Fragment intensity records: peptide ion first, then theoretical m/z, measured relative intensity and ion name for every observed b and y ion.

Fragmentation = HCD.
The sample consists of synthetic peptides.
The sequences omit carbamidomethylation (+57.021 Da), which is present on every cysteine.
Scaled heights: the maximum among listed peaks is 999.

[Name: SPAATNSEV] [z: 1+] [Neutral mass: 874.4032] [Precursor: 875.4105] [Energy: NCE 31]
| Product m/z | I(rel) | Ion |
| ---: | ---: | ---: |
| 118.086 | 7 | y1 |
| 185.092 | 328 | b2 |
| 247.129 | 48 | y2 |
| 256.129 | 999 | b3 |
| 327.166 | 933 | b4 |
| 334.161 | 129 | y3 |
| 428.214 | 574 | b5 |
| 448.204 | 52 | y4 |
| 542.257 | 307 | b6 |
| 549.251 | 151 | y5 |
| 620.289 | 60 | y6 |
| 629.289 | 259 | b7 |
| 758.332 | 215 | b8 |
| 788.378 | 104 | y8 |
//

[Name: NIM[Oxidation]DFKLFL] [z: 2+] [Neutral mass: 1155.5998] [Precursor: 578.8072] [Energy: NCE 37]
| Product m/z | I(rel) | Ion |
| ---: | ---: | ---: |
| 132.102 | 710 | y1 |
| 228.134 | 893 | b2 |
| 279.170 | 999 | y2 |
| 375.170 | 290 | b3 |
| 392.254 | 60 | y3 |
| 490.197 | 353 | b4 |
| 520.349 | 558 | y4 |
| 637.265 | 250 | b5 |
| 667.418 | 319 | y5 |
| 765.360 | 72 | b6 |
| 782.445 | 174 | y6 |
| 878.444 | 239 | b7 |
| 929.480 | 238 | y7 |
//

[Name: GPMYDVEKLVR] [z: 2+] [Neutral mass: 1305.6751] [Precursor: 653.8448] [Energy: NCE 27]
| Product m/z | I(rel) | Ion |
| ---: | ---: | ---: |
| 155.081 | 589 | b2 |
| 175.119 | 247 | y1 |
| 274.187 | 114 | y2 |
| 286.122 | 427 | b3 |
| 372.242 | 25 | y6(2+) |
| 387.271 | 165 | y3 |
| 429.756 | 35 | y7(2+) |
| 449.185 | 141 | b4 |
| 511.287 | 475 | y8(2+) |
| 515.366 | 320 | y4 |
| 564.212 | 195 | b5 |
| 576.808 | 282 | y9(2+) |
| 625.334 | 411 | y10(2+) |
| 644.409 | 446 | y5 |
| 663.281 | 93 | b6 |
| 743.477 | 523 | y6 |
| 792.323 | 95 | b7 |
| 858.504 | 991 | y7 |
| 920.418 | 50 | b8 |
| 1021.568 | 999 | y8 |
| 1033.502 | 81 | b9 |
| 1132.571 | 141 | b10 |
| 1152.608 | 474 | y9 |
//

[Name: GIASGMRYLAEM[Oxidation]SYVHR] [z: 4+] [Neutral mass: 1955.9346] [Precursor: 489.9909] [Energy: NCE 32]
| Product m/z | I(rel) | Ion |
| ---: | ---: | ---: |
| 156.593 | 34 | y2(2+) |
| 171.113 | 666 | b2 |
| 175.119 | 607 | y1 |
| 242.150 | 117 | b3 |
| 287.658 | 60 | y4(2+) |
| 312.178 | 445 | y2 |
| 329.182 | 90 | b4 |
| 331.174 | 62 | y5(2+) |
| 404.692 | 138 | y6(2+) |
| 411.246 | 652 | y3 |
| 572.605 | 115 | y14(3+) |
| 574.310 | 477 | y4 |
| 575.290 | 216 | b11(2+) |
| 596.284 | 210 | y15(3+) |
| 642.806 | 113 | y10(2+) |
| 661.342 | 999 | y5 |
| 720.856 | 62 | y11(2+) |
| 786.377 | 54 | y12(2+) |
| 808.377 | 291 | y6 |
| 814.887 | 289 | y13(2+) |
| 858.403 | 313 | y14(2+) |
| 937.420 | 130 | y7 |
| 1008.457 | 44 | y8 |
//

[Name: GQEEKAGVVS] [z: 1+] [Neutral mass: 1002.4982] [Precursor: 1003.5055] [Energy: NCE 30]
| Product m/z | I(rel) | Ion |
| ---: | ---: | ---: |
| 186.087 | 245 | b2 |
| 315.130 | 270 | b3 |
| 444.173 | 353 | b4 |
| 560.340 | 264 | y6 |
| 572.267 | 183 | b5 |
| 643.305 | 792 | b6 |
| 689.383 | 100 | y7 |
| 700.326 | 263 | b7 |
| 799.394 | 999 | b8 |
| 818.425 | 59 | y8 |
| 898.463 | 549 | b9 |
//

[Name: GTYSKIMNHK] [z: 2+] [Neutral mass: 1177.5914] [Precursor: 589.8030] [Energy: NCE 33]
| Product m/z | I(rel) | Ion |
| ---: | ---: | ---: |
| 147.113 | 999 | y1 |
| 159.076 | 250 | b2 |
| 284.172 | 357 | y2 |
| 385.721 | 93 | y6(2+) |
| 398.215 | 317 | y3 |
| 409.172 | 182 | b4 |
| 429.237 | 336 | y7(2+) |
| 510.768 | 745 | y8(2+) |
| 516.750 | 191 | b9(2+) |
| 529.255 | 590 | y4 |
| 537.267 | 95 | b5 |
| 642.339 | 921 | y5 |
| 650.351 | 364 | b6 |
| 770.434 | 574 | y6 |
| 781.391 | 169 | b7 |
| 857.466 | 992 | y7 |
| 895.434 | 231 | b8 |
| 1020.530 | 373 | y8 |
| 1032.493 | 195 | b9 |
//

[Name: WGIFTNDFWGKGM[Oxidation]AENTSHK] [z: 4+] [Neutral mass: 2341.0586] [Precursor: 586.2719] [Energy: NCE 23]
| Product m/z | I(rel) | Ion |
| ---: | ---: | ---: |
| 147.113 | 25 | y1 |
| 244.108 | 290 | b2 |
| 357.192 | 163 | b3 |
| 454.547 | 106 | y12(3+) |
| 472.251 | 49 | y4 |
| 495.719 | 24 | y9(2+) |
| 503.570 | 140 | y13(3+) |
| 504.261 | 58 | b4 |
| 559.767 | 64 | y10(2+) |
| 579.927 | 80 | y15(3+) |
| 588.277 | 579 | y11(2+) |
| 605.308 | 25 | b5 |
| 613.609 | 135 | y16(3+) |
| 662.632 | 560 | y17(3+) |
| 681.317 | 999 | y12(2+) |
| 700.327 | 181 | y18(3+) |
| 719.334 | 305 | y19(3+) |
| 732.658 | 19 | b19(3+) |
| 754.851 | 214 | y13(2+) |
| 812.365 | 148 | y14(2+) |
| 834.378 | 264 | b7 |
| 869.386 | 127 | y15(2+) |
| 919.910 | 133 | y16(2+) |
| 981.446 | 29 | b8 |
| 993.444 | 56 | y17(2+) |
//